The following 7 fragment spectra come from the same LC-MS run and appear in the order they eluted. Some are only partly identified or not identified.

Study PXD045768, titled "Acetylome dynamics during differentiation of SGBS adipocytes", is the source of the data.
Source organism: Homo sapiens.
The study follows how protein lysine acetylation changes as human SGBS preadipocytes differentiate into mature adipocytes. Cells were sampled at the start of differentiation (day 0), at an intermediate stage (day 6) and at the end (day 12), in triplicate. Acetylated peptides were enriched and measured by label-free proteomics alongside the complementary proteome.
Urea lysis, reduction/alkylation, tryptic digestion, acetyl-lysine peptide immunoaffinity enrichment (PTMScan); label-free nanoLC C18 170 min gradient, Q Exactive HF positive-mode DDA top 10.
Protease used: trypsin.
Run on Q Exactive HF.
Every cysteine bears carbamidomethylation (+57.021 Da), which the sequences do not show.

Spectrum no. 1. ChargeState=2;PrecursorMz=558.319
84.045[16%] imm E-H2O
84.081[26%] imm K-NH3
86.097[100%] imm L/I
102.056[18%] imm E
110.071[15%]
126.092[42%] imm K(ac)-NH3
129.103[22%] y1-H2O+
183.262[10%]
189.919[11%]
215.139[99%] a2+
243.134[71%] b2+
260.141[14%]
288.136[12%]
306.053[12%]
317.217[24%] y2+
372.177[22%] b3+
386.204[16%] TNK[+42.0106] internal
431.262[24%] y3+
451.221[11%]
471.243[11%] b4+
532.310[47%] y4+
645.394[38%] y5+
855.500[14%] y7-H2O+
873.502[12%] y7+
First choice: LEEVLTNK[+42.0106]K, 0.98
Modified residues: acetylation on K8
Formula: C49H86N12O17
Species: Homo sapiens

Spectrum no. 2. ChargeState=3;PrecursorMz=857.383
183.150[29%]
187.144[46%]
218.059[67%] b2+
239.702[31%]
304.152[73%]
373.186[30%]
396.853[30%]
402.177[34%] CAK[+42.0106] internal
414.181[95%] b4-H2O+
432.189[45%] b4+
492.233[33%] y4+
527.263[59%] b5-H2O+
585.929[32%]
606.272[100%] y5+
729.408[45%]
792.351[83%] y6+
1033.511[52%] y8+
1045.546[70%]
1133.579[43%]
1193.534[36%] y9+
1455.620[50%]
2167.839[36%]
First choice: GCITIIGGGDTATCCAK[+42.0106]WNTEDK, 0.90
Modified residues: acetylation on K17
Formula: C105H168N30O39S3
Species: Homo sapiens

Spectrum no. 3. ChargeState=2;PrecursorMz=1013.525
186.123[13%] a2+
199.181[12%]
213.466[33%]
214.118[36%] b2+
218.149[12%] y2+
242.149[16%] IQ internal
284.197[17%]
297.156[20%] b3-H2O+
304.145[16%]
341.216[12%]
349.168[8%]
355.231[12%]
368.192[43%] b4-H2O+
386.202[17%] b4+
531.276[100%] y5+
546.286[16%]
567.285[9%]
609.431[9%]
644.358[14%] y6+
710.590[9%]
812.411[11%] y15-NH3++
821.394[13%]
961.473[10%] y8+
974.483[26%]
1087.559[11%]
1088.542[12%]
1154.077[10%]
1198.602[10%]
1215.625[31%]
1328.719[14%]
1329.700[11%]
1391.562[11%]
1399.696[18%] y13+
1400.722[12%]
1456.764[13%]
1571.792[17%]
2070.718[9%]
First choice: NVTAIQGPGGK[+42.0106]WMIPSEAK, 0.90
Modified residues: acetylation on K11
Formula: C90H144N24O27S
Species: Homo sapiens

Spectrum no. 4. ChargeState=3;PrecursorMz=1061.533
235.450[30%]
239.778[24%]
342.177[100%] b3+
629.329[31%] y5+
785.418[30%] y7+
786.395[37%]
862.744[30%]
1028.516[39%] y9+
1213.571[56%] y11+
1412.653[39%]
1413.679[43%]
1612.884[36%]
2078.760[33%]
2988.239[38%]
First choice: VNQIGSVTESLQACK[+42.0106]LAQANGWGVMVSHR, 0.50; else VNQIGSVTEAIQACKLAQENGWGVMVSHR, 0.05
Another sequence also explains some of the peaks.

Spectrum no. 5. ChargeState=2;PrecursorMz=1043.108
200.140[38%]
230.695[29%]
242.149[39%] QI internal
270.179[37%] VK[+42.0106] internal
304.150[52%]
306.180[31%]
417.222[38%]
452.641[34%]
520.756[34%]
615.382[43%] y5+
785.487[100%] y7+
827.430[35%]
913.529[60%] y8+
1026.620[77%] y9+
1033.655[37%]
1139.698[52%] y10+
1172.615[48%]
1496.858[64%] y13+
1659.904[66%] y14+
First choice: VGVK[+42.0106]YTQQIIQGIQQLVK, 0.90
Modified residues: acetylation on K4
Formula: C95H161N25O27
Species: Homo sapiens

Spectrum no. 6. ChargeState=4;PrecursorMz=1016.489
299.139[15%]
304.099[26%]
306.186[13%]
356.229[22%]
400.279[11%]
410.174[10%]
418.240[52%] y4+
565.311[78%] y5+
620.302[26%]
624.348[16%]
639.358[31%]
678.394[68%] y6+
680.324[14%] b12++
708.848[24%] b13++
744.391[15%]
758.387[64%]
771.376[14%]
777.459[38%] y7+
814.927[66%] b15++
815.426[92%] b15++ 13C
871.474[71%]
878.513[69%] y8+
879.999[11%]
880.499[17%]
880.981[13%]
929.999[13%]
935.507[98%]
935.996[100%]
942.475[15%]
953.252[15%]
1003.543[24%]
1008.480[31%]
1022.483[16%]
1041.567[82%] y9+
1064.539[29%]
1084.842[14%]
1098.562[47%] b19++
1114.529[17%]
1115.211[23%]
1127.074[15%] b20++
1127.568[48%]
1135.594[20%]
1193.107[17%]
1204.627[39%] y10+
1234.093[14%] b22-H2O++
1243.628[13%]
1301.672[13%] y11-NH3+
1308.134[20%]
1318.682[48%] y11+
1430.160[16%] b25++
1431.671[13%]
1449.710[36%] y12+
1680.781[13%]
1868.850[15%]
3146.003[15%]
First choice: AK[+42.0106]NPWPNVDAHSGVLLQYYGMTEMNYYTVLFGVSR, 0.85
Modified residues: acetylation on K2
Formula: C186H272N46O53S2
Species: Homo sapiens

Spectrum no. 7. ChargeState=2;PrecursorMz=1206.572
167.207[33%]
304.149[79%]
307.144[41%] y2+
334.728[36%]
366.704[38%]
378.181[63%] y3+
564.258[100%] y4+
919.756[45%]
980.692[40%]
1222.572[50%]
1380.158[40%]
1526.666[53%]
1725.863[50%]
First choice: LIDDMVAQAMK[+42.0106]SEGGFIWACK, 0.55